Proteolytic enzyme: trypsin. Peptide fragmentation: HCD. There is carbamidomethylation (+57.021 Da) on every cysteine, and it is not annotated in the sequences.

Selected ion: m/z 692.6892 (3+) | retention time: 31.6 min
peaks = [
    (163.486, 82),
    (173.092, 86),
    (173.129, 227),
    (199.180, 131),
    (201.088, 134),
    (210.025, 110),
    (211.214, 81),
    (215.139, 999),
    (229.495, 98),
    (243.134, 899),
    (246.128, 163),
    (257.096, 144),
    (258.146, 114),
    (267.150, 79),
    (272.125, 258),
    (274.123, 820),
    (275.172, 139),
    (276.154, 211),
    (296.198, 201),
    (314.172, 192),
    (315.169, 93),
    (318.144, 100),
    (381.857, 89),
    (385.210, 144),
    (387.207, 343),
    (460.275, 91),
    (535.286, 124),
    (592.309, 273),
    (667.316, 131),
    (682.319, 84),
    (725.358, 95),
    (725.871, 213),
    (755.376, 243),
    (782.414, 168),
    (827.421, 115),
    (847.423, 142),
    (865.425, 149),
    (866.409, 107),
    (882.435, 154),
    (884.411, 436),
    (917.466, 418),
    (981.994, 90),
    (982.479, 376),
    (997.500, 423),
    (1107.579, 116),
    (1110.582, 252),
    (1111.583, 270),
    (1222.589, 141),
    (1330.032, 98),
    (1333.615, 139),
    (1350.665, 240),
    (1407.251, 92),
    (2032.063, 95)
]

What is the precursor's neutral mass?
(m/z − 1.00728) × 3 = 2075.046 Da.

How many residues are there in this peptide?
The peptide is 18 residues long.

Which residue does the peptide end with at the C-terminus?
That is lysine (K).

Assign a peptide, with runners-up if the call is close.
IEAAELVQDNKFEEALEK (almost certain, 99%)

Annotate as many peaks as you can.
m/z 215.139: a2
m/z 243.134: b2
m/z 258.146: y2-H2O
m/z 272.125: int EAA
m/z 276.154: y2
m/z 314.172: b3
m/z 385.210: b4
m/z 460.275: y4
m/z 667.316: y11-NH3++
m/z 725.358: y12++
m/z 847.423: y7-H2O
m/z 865.425: y7
m/z 917.466: y16++
m/z 981.994: y17++
m/z 1107.579: y9
m/z 1222.589: y10
m/z 1333.615: y11-NH3
m/z 1350.665: y11
Probably mixed in: LCLIEYGPYAGK, 2+, precursor 692.35. Ions: b2 274.123, y3 275.172, b3 387.207, y5 535.286, y6 592.309, y7 755.376, y8 884.411, y9 997.500, y10 1110.582